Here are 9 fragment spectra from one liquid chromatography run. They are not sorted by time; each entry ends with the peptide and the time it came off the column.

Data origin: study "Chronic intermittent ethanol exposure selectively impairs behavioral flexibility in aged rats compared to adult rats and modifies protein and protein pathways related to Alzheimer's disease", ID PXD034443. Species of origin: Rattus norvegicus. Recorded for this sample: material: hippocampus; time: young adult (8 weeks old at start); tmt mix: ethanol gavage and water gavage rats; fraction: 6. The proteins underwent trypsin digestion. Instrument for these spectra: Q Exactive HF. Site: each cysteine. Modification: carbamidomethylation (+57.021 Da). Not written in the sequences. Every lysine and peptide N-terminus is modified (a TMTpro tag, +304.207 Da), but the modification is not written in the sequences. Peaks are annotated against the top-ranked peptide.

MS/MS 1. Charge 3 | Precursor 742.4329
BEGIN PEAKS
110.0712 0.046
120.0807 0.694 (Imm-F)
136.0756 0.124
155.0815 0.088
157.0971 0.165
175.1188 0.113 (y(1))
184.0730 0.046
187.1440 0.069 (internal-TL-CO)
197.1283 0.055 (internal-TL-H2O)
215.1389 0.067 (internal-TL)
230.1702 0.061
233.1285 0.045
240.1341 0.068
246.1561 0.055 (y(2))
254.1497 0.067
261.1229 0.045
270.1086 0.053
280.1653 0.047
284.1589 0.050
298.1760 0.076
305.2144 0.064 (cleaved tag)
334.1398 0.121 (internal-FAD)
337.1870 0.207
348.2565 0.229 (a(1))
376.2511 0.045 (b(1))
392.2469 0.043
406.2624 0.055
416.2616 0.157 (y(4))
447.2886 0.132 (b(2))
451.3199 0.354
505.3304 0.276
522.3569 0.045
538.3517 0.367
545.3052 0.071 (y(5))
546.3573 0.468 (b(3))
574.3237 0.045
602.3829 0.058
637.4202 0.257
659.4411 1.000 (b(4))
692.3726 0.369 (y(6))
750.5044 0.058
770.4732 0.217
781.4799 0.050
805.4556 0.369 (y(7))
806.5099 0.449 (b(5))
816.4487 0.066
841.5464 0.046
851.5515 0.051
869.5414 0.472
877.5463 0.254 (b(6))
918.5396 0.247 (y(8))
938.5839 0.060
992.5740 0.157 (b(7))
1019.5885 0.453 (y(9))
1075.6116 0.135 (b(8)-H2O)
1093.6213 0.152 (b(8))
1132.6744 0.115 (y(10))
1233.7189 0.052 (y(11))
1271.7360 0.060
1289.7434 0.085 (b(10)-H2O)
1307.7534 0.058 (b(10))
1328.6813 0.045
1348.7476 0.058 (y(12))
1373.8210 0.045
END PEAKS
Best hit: AAVIFADTLTLLFEGIAR (near certain)
Elution time: 109.8 minutes

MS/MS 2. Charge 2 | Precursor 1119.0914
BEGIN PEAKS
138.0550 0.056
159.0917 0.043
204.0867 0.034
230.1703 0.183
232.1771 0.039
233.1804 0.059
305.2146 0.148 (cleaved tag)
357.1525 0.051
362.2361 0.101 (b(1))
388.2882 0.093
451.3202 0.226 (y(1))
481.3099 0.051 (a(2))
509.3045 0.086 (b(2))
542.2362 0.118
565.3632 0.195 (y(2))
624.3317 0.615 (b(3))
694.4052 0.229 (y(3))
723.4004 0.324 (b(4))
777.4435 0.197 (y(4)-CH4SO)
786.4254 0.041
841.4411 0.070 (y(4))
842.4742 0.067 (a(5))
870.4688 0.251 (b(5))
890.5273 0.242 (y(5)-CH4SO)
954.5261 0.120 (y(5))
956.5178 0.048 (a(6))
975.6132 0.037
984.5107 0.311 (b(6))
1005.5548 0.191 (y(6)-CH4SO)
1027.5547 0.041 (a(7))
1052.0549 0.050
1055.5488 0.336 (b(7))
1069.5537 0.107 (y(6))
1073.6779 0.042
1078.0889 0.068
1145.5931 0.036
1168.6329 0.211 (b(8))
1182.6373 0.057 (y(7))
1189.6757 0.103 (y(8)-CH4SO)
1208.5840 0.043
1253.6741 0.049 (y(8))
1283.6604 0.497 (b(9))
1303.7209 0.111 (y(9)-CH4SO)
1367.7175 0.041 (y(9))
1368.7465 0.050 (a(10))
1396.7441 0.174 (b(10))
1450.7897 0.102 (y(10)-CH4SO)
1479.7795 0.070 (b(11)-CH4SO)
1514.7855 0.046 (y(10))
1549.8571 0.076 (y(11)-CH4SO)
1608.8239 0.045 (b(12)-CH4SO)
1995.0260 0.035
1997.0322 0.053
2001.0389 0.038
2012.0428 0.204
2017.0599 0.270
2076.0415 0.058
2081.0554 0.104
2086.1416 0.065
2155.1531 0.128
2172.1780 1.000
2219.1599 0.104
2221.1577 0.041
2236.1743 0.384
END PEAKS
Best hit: GFDVFNALDLM[Oxidation]ENK (near certain)
Elution time: 102.6 minutes

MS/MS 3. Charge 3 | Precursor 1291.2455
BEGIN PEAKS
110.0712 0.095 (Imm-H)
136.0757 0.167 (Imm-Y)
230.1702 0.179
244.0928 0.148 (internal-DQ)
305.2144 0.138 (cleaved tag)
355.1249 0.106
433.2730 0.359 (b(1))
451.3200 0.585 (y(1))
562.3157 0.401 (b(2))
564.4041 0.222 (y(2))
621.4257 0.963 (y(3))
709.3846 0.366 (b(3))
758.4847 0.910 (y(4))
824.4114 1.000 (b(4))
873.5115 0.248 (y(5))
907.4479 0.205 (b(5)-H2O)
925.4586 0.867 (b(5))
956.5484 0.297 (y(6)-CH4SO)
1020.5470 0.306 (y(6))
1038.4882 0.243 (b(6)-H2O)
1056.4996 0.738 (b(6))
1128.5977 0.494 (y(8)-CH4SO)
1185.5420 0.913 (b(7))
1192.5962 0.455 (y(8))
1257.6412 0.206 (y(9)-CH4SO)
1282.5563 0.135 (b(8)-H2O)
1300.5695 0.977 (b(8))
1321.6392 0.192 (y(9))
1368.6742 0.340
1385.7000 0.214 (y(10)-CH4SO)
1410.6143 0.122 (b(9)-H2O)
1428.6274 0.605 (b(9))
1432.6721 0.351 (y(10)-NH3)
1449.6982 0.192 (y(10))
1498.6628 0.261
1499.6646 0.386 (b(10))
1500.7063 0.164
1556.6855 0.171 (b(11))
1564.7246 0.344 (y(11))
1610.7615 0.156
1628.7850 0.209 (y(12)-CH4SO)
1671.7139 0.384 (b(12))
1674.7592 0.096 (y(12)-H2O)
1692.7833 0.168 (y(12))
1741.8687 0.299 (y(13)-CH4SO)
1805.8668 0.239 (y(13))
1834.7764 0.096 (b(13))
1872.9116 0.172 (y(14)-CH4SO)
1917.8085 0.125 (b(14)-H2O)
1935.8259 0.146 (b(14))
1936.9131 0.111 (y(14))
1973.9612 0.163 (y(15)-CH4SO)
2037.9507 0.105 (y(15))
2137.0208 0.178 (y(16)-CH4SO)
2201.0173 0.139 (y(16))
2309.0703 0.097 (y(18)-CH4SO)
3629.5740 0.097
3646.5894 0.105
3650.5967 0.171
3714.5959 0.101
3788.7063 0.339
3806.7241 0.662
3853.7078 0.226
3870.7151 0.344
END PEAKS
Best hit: QEFDTMEDQAGDYTMLQDQEGDM[Oxidation]DHGLK (near certain)
Elution time: 83.3 minutes

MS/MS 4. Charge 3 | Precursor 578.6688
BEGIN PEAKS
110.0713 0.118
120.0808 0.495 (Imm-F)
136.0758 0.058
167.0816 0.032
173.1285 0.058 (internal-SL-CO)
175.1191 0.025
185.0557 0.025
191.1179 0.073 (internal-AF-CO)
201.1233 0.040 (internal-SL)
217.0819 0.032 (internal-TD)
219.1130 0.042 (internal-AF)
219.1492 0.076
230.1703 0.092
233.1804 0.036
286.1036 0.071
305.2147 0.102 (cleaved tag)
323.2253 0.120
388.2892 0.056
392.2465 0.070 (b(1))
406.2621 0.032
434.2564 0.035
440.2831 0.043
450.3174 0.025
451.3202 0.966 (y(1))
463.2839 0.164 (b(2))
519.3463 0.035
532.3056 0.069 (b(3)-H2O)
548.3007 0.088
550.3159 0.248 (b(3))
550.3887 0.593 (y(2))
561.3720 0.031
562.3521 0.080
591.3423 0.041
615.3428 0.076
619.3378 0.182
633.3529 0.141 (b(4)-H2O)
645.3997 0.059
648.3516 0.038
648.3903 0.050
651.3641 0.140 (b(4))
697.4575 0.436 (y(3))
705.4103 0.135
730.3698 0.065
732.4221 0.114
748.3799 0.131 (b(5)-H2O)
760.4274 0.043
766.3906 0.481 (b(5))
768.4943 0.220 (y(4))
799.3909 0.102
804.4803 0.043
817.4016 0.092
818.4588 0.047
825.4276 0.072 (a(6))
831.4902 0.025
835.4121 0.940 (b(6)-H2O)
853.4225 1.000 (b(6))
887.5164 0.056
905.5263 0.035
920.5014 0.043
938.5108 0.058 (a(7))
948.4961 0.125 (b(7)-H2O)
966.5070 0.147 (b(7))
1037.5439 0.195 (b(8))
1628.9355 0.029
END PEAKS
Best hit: SASTDSLAFVK (near certain)
Elution time: 75.9 minutes

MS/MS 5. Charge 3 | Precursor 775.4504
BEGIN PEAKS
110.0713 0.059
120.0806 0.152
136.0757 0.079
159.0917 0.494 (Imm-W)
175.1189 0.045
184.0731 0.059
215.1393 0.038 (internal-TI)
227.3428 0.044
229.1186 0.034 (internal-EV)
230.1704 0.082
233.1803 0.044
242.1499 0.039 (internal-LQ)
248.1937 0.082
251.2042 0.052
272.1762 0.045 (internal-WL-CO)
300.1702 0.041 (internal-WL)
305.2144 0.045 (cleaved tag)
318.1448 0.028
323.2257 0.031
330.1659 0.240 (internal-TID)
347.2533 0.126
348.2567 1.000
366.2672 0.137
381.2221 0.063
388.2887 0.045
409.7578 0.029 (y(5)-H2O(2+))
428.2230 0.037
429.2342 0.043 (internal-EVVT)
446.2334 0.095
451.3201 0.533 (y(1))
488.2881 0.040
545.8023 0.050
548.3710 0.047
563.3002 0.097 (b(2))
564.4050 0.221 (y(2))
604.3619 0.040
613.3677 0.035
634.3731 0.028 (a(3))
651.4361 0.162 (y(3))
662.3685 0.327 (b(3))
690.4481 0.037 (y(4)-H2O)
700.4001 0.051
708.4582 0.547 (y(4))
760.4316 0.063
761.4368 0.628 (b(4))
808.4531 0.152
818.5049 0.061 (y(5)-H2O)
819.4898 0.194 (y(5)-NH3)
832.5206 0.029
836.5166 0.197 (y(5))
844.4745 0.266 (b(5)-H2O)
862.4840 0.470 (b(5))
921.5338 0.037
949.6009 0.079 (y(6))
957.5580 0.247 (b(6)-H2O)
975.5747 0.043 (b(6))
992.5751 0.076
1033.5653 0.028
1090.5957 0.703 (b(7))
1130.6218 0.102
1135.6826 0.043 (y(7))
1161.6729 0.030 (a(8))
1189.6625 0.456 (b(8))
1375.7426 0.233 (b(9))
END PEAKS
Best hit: EEVVTIDVWLQGSLK (near certain)
Elution time: 113.2 minutes

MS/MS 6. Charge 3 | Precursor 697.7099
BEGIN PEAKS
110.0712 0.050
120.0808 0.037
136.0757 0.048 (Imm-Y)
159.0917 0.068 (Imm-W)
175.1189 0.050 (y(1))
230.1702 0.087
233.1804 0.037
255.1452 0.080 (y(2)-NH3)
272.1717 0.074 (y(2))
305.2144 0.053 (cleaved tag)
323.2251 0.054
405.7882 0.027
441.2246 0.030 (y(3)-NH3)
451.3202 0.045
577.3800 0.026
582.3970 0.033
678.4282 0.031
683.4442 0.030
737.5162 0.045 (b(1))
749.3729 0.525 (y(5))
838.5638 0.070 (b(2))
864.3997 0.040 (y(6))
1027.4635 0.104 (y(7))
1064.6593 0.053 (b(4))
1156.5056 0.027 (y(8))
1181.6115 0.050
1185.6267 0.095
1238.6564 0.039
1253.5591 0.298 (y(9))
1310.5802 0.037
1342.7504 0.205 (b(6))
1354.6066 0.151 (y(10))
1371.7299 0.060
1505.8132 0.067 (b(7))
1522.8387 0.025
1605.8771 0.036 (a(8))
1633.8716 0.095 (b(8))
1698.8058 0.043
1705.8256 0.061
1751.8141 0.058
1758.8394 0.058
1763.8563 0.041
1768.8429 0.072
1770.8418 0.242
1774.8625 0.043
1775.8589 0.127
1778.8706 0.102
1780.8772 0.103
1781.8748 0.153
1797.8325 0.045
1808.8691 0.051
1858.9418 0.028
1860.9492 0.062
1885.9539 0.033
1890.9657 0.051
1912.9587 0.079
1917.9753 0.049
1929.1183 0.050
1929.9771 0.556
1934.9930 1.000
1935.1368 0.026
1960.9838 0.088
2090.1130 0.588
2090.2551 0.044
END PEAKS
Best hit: KTPEYDYQWPR (near certain)
Elution time: 60.9 minutes

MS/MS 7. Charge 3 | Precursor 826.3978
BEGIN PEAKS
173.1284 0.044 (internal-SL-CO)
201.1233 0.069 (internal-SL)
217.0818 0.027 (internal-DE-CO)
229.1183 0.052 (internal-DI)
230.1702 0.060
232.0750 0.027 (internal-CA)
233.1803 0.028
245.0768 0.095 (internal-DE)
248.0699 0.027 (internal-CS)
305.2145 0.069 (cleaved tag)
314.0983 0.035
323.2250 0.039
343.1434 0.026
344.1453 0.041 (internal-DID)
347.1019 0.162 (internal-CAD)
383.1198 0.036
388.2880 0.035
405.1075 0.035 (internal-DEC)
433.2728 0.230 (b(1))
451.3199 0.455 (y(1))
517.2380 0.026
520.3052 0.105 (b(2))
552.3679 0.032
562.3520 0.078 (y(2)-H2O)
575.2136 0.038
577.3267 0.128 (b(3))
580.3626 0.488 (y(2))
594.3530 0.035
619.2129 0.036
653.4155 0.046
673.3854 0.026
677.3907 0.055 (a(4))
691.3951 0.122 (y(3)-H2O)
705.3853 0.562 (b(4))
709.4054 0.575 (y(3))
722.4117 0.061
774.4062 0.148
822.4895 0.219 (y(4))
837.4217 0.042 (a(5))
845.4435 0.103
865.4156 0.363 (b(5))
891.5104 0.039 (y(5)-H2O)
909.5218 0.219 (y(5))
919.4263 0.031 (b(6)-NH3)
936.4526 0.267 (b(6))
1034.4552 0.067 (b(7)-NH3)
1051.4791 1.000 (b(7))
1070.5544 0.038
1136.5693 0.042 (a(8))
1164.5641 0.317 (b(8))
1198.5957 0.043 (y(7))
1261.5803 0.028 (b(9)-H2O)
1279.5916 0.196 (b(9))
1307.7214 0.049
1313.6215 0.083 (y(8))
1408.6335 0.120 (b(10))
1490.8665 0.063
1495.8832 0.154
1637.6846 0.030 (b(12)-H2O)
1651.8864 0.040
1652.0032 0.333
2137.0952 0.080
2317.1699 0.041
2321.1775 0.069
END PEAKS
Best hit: QSGQCADIDECSLEEK (near certain)
Elution time: 60.1 minutes

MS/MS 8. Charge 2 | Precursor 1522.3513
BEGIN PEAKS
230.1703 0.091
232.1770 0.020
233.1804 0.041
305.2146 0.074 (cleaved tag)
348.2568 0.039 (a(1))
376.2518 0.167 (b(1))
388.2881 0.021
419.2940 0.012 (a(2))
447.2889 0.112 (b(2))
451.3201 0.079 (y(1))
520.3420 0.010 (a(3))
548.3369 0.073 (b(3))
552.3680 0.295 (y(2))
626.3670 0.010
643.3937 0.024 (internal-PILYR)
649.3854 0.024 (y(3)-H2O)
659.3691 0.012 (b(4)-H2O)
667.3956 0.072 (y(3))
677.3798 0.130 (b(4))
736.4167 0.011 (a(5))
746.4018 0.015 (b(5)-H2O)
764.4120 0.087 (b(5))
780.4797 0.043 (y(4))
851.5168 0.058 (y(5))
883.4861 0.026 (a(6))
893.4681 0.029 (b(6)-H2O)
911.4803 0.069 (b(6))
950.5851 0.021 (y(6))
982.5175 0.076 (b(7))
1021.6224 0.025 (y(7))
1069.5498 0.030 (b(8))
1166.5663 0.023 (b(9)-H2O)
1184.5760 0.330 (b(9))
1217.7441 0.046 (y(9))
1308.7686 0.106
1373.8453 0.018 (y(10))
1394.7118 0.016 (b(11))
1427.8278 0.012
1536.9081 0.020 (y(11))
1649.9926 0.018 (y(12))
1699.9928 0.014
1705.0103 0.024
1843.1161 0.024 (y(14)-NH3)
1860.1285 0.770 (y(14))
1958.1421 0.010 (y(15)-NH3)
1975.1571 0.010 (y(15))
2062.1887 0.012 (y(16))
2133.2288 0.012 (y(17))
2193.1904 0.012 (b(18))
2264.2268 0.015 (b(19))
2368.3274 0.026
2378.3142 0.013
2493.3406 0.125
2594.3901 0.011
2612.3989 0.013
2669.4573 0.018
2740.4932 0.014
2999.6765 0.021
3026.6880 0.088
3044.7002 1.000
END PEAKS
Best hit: AATESFASDPILYRPVAVALDTK (near certain)
Elution time: 95.8 minutes

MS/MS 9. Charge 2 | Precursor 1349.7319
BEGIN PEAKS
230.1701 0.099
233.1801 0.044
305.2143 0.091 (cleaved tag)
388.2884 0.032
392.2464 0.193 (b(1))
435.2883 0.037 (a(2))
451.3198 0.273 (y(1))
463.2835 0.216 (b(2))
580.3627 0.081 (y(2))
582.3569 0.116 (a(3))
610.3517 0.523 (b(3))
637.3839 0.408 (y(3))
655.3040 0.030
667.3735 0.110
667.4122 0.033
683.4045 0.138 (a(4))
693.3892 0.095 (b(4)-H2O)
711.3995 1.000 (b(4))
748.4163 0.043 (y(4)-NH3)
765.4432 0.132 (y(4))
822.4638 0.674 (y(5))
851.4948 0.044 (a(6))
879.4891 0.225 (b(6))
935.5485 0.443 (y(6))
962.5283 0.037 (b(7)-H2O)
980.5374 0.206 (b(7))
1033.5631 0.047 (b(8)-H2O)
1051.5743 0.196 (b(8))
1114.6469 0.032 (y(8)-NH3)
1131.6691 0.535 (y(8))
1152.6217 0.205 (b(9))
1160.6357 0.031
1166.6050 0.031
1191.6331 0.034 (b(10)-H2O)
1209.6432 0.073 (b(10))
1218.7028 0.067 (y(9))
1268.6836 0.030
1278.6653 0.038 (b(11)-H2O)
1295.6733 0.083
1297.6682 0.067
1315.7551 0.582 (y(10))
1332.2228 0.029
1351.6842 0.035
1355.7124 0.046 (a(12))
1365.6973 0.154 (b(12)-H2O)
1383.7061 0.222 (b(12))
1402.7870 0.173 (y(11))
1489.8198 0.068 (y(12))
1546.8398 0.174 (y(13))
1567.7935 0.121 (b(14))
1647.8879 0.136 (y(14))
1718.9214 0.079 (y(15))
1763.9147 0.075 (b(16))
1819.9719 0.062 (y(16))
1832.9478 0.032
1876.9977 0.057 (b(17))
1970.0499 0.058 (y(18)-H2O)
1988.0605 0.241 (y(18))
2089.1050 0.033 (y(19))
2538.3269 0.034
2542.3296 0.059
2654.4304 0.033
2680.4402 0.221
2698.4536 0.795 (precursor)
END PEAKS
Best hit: SAFTPATATGSSPSPVLGQGEK (near certain)
Elution time: 76.7 minutes